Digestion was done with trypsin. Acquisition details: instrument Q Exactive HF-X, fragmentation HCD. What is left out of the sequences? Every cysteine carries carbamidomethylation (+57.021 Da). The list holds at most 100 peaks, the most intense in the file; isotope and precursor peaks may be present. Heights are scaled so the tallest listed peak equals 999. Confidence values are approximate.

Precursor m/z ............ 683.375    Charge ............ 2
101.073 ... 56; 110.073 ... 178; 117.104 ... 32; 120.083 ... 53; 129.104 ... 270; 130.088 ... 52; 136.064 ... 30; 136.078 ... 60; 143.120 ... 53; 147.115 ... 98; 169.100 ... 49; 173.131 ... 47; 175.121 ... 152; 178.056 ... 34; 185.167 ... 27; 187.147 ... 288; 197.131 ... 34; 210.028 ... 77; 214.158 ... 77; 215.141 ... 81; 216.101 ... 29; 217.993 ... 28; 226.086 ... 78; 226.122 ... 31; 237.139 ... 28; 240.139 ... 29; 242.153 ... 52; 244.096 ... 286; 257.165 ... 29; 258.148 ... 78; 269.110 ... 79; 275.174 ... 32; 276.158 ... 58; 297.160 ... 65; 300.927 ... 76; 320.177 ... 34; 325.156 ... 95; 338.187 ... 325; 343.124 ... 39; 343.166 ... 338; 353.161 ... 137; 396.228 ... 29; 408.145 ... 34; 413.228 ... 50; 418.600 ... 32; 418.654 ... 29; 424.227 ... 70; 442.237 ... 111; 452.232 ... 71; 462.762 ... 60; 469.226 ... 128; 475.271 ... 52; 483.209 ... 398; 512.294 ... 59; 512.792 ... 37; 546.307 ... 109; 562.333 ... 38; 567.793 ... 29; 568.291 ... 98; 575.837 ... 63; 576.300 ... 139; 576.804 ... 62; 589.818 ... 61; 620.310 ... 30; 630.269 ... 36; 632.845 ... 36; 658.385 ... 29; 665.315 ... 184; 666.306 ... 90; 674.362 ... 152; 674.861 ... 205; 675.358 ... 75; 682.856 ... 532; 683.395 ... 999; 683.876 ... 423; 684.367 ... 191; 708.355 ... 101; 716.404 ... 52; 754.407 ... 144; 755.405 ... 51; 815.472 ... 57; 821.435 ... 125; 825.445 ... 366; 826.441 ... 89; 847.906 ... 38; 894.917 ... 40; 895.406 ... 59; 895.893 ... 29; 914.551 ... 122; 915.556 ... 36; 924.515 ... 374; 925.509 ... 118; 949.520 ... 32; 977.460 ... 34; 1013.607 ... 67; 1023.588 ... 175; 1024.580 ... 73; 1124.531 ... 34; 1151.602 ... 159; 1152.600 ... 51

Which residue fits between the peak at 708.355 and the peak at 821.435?
The spacing comes out at 113.080. That corresponds to leucine or isoleucine (L/I), residue mass 113.084.

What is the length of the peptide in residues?
Residues: 11.

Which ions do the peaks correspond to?
- 101.073: Imm-Q
- 136.078: Imm-Y
- 175.121: y1
- 187.147: a2
- 197.131: b2-H2O
- 215.141: b2
- 442.237: b8-NH3(2+)
- 475.271: y7(2+)
- 567.793: y9-NH3(2+)
- 576.300: y9(2+)
- 576.804: y9(2+) iso1
- 632.845: y10(2+)
- 658.385: b6
- 674.362: precursor-H2O(2+)
- 674.861: precursor-NH3(2+)
- 675.358: precursor-NH3(2+) iso1
- 708.355: y5
- 821.435: y6
- 1151.602: y9
- 1152.600: y9 iso1

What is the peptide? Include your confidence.
TISDKINQYQR
P(correct): 0.90
Other possibilities: n/a

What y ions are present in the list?
y1, y5, y6, y7, y9 and y10.

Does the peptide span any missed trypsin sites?
Yes; the enzyme missed 1, after K5.